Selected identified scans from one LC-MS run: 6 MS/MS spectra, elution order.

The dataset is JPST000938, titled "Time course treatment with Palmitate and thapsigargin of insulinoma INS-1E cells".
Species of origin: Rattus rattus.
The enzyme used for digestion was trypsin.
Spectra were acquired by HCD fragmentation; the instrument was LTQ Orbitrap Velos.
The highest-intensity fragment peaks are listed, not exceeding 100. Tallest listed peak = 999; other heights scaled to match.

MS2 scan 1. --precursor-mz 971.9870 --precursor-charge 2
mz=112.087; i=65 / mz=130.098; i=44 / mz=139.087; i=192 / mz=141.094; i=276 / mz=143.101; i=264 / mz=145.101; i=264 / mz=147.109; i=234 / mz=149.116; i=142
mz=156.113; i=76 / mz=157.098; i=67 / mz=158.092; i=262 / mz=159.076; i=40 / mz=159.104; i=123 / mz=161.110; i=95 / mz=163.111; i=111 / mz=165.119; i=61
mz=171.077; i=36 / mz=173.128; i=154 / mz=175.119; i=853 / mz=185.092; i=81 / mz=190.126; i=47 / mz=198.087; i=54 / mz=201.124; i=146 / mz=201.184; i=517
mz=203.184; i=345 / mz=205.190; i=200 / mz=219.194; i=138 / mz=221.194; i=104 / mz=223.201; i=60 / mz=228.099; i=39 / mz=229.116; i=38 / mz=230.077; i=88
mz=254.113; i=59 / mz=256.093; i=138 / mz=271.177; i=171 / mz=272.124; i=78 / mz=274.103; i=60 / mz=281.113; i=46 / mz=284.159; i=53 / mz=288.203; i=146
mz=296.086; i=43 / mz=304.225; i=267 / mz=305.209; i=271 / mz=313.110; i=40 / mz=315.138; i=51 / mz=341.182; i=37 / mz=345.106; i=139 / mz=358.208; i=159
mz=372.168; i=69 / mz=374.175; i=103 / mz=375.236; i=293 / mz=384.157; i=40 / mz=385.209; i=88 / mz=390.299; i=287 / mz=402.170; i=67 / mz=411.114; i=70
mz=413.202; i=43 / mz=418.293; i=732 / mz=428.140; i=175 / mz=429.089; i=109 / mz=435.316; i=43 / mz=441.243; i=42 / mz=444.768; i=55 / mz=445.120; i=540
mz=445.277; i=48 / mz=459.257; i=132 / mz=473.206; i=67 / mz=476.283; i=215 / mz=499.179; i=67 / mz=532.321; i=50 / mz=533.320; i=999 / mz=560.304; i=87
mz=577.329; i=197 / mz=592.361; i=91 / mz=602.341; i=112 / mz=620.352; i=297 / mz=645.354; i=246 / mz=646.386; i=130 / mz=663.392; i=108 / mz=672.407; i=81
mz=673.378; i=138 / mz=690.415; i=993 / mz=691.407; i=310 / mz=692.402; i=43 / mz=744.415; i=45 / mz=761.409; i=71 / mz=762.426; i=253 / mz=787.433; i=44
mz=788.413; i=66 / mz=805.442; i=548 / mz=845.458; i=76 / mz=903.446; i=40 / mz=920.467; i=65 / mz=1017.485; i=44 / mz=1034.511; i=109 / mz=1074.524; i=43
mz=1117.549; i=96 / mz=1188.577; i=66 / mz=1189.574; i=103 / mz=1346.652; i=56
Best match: (+304.21)-IDSAAM(+15.99)NDDITTSLR
Match confidence: 99%
Calculated mass: 1941.9620 Da
Assignments: [(175.119, "y1"), (288.203, "y2"), (375.236, "y3"), (476.283, "y4"), (577.329, "y5"), (690.415, "y6"), (805.442, "y7"), (920.467, "y8"), (1034.511, "y9"), (418.293, "b1"), (533.320, "b2"), (620.352, "b3"), (762.426, "b5"), (158.092, "y1-NH3"), (271.177, "y2-NH3"), (358.208, "y3-NH3"), (459.257, "y4-NH3"), (560.304, "y5-NH3"), (672.407, "y6-H2O"), (787.433, "y7-H2O"), (788.413, "y7-NH3"), (903.446, "y8-NH3"), (1017.485, "y9-NH3"), (1117.549, "y10-CH4SO"), (1188.577, "y11-CH4SO"), (1346.652, "y13-CH4SO"), (602.341, "b3-H2O"), (673.378, "b4-H2O"), (744.415, "b5-H2O"), (845.458, "b6-CH4SO"), (1074.524, "b8-CH4SO"), (1189.574, "b9-CH4SO"), (390.299, "a1"), (592.361, "a3"), (159.076, "internal SA"), (173.128, "internal SL-CO"), (201.124, "internal SL"), (229.116, "internal DI"), (230.077, "internal ND"), (256.093, "internal DSA-H2O"), (274.103, "internal DSA"), (345.106, "internal NDD"), (112.087, "R-NH3 immonium"), (305.209, "intact tag"), (691.407, "y6 M+1"), (692.402, "y6 M+2")]

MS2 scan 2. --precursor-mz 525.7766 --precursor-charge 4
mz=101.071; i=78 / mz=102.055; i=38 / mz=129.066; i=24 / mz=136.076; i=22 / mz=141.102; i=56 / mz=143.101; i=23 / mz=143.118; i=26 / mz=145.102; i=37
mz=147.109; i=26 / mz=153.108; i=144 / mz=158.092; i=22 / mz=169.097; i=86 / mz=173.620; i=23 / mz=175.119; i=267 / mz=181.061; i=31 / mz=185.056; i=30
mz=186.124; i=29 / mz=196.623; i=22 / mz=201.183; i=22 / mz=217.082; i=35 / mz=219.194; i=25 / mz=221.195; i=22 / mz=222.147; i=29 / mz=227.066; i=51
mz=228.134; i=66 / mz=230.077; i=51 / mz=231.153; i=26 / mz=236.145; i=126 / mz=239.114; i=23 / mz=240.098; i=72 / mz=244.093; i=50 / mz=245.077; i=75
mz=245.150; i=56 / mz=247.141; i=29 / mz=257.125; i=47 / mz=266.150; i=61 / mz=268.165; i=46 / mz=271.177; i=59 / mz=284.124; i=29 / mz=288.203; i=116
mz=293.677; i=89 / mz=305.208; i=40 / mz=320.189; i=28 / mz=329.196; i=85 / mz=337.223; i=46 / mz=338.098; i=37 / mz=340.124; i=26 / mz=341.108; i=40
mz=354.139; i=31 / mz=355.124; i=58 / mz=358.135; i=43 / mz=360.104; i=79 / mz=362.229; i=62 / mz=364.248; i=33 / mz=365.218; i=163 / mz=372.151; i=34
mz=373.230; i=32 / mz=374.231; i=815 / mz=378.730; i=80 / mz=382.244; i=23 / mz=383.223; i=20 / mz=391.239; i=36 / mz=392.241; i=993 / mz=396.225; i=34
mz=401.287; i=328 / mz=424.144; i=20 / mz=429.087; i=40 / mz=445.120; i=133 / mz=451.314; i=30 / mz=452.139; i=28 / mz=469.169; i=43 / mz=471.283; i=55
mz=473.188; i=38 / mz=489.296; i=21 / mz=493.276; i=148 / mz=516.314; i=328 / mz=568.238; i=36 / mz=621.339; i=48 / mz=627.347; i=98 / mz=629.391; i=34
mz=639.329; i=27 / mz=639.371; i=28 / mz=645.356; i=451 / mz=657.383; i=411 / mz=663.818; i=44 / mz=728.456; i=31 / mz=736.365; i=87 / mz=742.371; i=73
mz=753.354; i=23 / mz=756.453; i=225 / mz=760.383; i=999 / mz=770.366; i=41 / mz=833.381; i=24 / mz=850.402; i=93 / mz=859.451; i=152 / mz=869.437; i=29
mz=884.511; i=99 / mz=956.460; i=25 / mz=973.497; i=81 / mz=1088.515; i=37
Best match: (+304.21)-SPPAVQQDNVDEDLIR
Match confidence: 99%
Calculated mass: 2099.0802 Da
Assignments: [(175.119, "y1"), (288.203, "y2"), (401.287, "y3"), (516.314, "y4"), (645.356, "y5"), (760.383, "y6"), (859.451, "y7"), (973.497, "y8"), (1088.515, "y9"), (392.241, "b1"), (489.296, "b2"), (657.383, "b4"), (756.453, "b5"), (884.511, "b6"), (158.092, "y1-NH3"), (271.177, "y2-NH3"), (627.347, "y5-H2O"), (742.371, "y6-H2O"), (956.460, "y8-NH3"), (663.818, "y11-H2O 2+"), (471.283, "b2-H2O"), (639.371, "b4-H2O"), (364.248, "a1"), (629.391, "a4"), (728.456, "a5"), (141.102, "internal PA-CO"), (169.097, "internal PA"), (217.082, "internal DE-CO"), (227.066, "internal DE-H2O"), (228.134, "internal VQ"), (230.077, "internal DN"), (244.093, "internal QD"), (245.077, "internal DE"), (257.125, "internal QQ"), (266.150, "internal PPA"), (268.165, "internal PAV"), (358.135, "internal QDN"), (360.104, "internal DED"), (365.218, "internal PPAV"), (372.151, "internal QQD"), (396.225, "internal PAVQ"), (473.188, "internal DEDL"), (493.276, "internal PPAVQ"), (621.339, "internal PPAVQQ"), (101.071, "Q immonium"), (102.055, "E immonium"), (305.208, "intact tag")]

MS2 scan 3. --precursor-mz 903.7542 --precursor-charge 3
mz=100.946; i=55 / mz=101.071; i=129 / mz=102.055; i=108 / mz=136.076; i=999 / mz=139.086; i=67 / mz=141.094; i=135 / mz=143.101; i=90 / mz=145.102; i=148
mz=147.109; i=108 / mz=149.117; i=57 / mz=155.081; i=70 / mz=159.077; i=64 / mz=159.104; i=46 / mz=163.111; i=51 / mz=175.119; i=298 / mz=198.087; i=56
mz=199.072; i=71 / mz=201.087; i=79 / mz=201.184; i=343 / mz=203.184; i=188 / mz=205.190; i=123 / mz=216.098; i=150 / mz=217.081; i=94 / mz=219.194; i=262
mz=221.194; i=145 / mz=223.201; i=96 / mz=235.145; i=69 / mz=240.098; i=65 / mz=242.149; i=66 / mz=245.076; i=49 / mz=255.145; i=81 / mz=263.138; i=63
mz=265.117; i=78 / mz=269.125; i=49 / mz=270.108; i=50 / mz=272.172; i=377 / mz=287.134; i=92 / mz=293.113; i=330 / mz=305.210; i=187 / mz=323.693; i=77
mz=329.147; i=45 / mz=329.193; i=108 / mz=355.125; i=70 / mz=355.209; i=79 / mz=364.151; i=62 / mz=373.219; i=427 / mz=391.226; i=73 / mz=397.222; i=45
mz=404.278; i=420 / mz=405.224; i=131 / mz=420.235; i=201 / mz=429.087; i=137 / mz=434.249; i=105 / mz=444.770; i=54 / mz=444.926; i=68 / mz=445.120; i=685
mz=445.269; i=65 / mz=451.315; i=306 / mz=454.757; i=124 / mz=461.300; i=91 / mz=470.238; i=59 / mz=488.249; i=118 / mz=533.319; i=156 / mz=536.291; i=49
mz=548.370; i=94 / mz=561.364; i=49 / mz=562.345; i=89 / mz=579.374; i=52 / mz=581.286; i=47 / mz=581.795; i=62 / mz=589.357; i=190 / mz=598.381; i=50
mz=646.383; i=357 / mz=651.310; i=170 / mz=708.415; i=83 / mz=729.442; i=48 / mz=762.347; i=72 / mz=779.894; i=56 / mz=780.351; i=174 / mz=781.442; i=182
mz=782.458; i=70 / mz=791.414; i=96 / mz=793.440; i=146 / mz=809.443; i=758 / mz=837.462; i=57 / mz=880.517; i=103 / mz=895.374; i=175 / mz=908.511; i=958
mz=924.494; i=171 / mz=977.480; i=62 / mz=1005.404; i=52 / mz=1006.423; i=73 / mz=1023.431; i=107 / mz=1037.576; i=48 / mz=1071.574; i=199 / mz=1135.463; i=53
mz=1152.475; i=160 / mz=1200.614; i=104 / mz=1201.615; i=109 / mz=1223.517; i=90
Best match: (+304.21)-VGQGYVYEASQAEQDEYDTPR
Match confidence: 99%
Calculated mass: 2708.2509 Da
Assignments: [(175.119, "y1"), (272.172, "y2"), (373.219, "y3"), (488.249, "y4"), (651.310, "y5"), (780.351, "y6"), (895.374, "y7"), (1023.431, "y8"), (1152.475, "y9"), (1223.517, "y10"), (404.278, "b1"), (461.300, "b2"), (589.357, "b3"), (646.383, "b4"), (809.443, "b5"), (908.511, "b6"), (1071.574, "b7"), (1200.614, "b8"), (255.145, "y2-NH3"), (355.209, "y3-H2O"), (470.238, "y4-H2O"), (762.347, "y6-H2O"), (1006.423, "y8-NH3"), (1135.463, "y9-NH3"), (561.364, "a3"), (781.442, "a5"), (880.517, "a6"), (159.077, "internal AS"), (198.087, "internal SQ-H2O"), (199.072, "internal DT-H2O"), (201.087, "internal EA"), (216.098, "internal SQ"), (217.081, "internal DT"), (235.145, "internal YV-CO"), (245.076, "internal DE"), (263.138, "internal YV"), (265.117, "internal YE-CO"), (269.125, "internal ASQ-H2O"), (287.134, "internal ASQ"), (293.113, "internal YE"), (329.147, "internal QAE"), (364.151, "internal YEA"), (101.071, "Q immonium"), (102.055, "E immonium"), (136.076, "Y immonium"), (305.210, "intact tag"), (782.458, "a5 M+1"), (1201.615, "b8 M+1")]

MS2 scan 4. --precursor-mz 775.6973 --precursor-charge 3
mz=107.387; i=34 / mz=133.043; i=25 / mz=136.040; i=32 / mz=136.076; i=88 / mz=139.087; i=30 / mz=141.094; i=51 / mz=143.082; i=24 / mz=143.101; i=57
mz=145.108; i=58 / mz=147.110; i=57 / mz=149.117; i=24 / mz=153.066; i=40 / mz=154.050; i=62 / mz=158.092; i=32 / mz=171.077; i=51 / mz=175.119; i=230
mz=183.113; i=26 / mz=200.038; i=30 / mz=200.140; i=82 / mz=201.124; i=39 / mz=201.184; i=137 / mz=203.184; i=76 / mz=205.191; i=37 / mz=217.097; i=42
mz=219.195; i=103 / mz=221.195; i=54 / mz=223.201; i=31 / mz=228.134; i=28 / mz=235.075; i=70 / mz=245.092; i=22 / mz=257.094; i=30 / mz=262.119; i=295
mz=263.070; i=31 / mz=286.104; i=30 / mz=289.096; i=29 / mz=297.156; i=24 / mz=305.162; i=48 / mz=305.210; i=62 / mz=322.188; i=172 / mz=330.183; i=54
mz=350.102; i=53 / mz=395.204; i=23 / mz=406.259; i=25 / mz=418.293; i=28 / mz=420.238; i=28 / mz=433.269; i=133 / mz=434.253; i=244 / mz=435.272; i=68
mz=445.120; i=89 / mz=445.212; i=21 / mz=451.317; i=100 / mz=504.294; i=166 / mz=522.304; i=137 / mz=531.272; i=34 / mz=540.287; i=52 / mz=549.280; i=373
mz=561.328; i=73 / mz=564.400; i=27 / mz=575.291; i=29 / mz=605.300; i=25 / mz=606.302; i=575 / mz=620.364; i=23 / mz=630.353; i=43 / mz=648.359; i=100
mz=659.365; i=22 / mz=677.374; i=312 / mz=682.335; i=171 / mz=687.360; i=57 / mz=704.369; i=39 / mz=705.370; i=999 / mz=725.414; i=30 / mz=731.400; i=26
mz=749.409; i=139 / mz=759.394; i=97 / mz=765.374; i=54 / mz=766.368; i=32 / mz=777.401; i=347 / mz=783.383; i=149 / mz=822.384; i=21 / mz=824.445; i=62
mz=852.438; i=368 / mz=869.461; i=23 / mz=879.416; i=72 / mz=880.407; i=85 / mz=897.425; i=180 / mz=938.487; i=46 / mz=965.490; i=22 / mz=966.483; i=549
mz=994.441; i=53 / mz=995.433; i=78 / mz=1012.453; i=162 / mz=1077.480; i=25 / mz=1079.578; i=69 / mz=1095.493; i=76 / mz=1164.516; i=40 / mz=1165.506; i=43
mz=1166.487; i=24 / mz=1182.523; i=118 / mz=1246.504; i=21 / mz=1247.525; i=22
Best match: (+304.21)-EDGVFNISM(+15.99)DNTC(+57.02)SLFR
Match confidence: 99%
Calculated mass: 2324.0720 Da
Assignments: [(175.119, "y1"), (322.188, "y2"), (435.272, "y3"), (522.304, "y4"), (682.335, "y5"), (783.383, "y6"), (897.425, "y7"), (1012.453, "y8"), (434.253, "b1"), (549.280, "b2"), (606.302, "b3"), (705.370, "b4"), (852.438, "b5"), (966.483, "b6"), (1079.578, "b7"), (158.092, "y1-NH3"), (305.162, "y2-NH3"), (504.294, "y4-H2O"), (765.374, "y6-H2O"), (879.416, "y7-H2O"), (880.407, "y7-NH3"), (994.441, "y8-H2O"), (995.433, "y8-NH3"), (1095.493, "y9-CH4SO"), (1182.523, "y10-CH4SO"), (531.272, "b2-H2O"), (687.360, "b4-H2O"), (406.259, "a1"), (677.374, "a4"), (824.445, "a5"), (938.487, "a6"), (183.113, "internal IS-H2O"), (200.140, "internal NI-CO"), (201.124, "internal IS"), (228.134, "internal NI"), (235.075, "internal SM(+15.99)"), (262.119, "internal FN"), (263.070, "internal M(+15.99)D"), (350.102, "internal SM(+15.99)D"), (133.043, "C(cam) immonium"), (305.210, "intact tag"), (766.368, "y6-H2O M+1")]

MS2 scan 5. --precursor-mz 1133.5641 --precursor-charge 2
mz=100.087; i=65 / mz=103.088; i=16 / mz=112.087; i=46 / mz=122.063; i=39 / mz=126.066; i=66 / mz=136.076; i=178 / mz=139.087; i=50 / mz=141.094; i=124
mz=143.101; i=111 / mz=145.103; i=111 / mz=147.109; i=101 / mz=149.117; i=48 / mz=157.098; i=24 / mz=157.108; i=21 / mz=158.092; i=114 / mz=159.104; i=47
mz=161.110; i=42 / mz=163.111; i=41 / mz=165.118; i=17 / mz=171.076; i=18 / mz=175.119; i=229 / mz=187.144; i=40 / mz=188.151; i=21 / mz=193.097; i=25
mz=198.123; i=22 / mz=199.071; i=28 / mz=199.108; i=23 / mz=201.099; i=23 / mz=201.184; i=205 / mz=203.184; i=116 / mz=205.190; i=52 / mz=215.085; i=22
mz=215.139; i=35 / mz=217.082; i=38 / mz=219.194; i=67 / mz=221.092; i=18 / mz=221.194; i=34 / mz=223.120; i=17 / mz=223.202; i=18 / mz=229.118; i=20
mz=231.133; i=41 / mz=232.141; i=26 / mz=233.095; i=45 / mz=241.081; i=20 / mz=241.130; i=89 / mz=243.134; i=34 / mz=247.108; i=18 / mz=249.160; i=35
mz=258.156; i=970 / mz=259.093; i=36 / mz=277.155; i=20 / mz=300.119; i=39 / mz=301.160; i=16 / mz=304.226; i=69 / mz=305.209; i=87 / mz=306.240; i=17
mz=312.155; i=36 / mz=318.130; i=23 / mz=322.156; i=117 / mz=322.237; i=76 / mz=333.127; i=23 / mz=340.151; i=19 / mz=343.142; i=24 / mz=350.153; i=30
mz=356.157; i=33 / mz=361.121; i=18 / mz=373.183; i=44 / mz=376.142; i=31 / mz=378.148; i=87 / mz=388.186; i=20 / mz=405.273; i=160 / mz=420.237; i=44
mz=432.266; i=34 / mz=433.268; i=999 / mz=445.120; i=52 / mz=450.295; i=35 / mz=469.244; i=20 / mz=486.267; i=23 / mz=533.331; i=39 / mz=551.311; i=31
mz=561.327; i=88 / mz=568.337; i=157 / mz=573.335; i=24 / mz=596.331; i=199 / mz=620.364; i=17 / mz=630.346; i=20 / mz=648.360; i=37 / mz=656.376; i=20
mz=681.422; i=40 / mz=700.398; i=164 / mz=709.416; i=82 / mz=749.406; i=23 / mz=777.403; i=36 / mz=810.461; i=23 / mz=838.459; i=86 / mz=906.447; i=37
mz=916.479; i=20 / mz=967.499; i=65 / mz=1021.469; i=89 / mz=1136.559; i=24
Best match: (+304.21)-QYLEEVGYTDTILDM(+15.99)R
Match confidence: 90%
Calculated mass: 2265.1142 Da
Assignments: [(175.119, "y1"), (322.156, "y2"), (433.268, "b1"), (596.331, "b2"), (709.416, "b3"), (838.459, "b4"), (967.499, "b5"), (157.108, "y1-H2O"), (158.092, "y1-NH3"), (258.156, "y2-CH4SO"), (373.183, "y3-CH4SO"), (486.267, "y4-CH4SO"), (700.398, "y6-CH4SO"), (916.479, "y8-CH4SO"), (1136.559, "y10-CH4SO"), (405.273, "a1"), (568.337, "a2"), (681.422, "a3"), (810.461, "a4"), (300.119, "internal TDT-H2O"), (318.130, "internal TDT"), (112.087, "R-NH3 immonium"), (136.076, "Y immonium"), (305.209, "intact tag")]

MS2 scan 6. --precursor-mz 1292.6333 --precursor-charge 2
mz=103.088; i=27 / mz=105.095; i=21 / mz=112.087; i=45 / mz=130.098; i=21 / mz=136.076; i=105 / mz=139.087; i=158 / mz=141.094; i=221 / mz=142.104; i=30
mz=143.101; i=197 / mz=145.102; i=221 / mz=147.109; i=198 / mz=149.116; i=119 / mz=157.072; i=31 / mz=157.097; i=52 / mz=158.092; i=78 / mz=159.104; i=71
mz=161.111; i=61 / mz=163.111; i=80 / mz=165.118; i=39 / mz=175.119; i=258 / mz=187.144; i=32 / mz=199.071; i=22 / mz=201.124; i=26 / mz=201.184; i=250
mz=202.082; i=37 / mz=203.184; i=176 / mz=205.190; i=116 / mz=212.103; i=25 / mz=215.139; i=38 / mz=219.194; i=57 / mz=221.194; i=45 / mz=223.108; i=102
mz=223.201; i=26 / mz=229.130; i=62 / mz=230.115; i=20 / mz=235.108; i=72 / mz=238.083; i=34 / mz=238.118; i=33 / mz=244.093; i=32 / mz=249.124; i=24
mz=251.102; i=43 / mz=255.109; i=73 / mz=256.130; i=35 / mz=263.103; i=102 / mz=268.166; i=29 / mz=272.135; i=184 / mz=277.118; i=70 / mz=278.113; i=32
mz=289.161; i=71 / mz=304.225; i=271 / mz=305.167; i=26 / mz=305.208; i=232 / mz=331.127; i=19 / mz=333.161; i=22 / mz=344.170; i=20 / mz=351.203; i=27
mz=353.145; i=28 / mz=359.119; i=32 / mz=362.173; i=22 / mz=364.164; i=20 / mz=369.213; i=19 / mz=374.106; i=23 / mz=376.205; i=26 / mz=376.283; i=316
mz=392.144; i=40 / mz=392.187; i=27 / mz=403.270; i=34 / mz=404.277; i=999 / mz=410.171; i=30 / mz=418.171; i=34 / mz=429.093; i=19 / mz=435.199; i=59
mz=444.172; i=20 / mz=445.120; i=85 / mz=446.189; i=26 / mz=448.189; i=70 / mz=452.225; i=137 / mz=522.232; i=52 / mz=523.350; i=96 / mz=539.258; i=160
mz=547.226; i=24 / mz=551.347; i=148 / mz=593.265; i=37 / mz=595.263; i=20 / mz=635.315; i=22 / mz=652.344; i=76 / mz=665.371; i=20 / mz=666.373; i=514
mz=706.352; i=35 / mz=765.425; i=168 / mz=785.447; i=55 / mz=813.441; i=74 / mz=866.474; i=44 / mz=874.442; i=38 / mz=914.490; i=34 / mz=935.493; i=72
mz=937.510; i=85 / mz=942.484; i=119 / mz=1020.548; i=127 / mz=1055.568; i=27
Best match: (+304.21)-VFDFELSNEDM(+15.99)ATLLSYNR
Match confidence: 99%
Calculated mass: 2583.2470 Da
Assignments: [(175.119, "y1"), (289.161, "y2"), (452.225, "y3"), (539.258, "y4"), (652.344, "y5"), (765.425, "y6"), (866.474, "y7"), (937.510, "y8"), (404.277, "b1"), (551.347, "b2"), (666.373, "b3"), (813.441, "b4"), (942.484, "b5"), (1055.568, "b6"), (158.092, "y1-NH3"), (272.135, "y2-NH3"), (435.199, "y3-NH3"), (522.232, "y4-NH3"), (635.315, "y5-NH3"), (1020.548, "y9-CH4SO"), (376.283, "a1"), (523.350, "a2"), (785.447, "a4"), (914.490, "a5"), (187.144, "internal TL-CO"), (201.124, "internal LS"), (202.082, "internal SN"), (215.139, "internal TL"), (223.108, "internal SY-CO"), (235.108, "internal FD-CO"), (244.093, "internal NE"), (249.124, "internal FE-CO"), (251.102, "internal SY"), (263.103, "internal FD"), (277.118, "internal FE"), (278.113, "internal YN"), (331.127, "internal SNE"), (359.119, "internal NED"), (392.144, "internal DFE"), (410.171, "internal FDF"), (112.087, "R-NH3 immonium"), (136.076, "Y immonium"), (305.208, "intact tag")]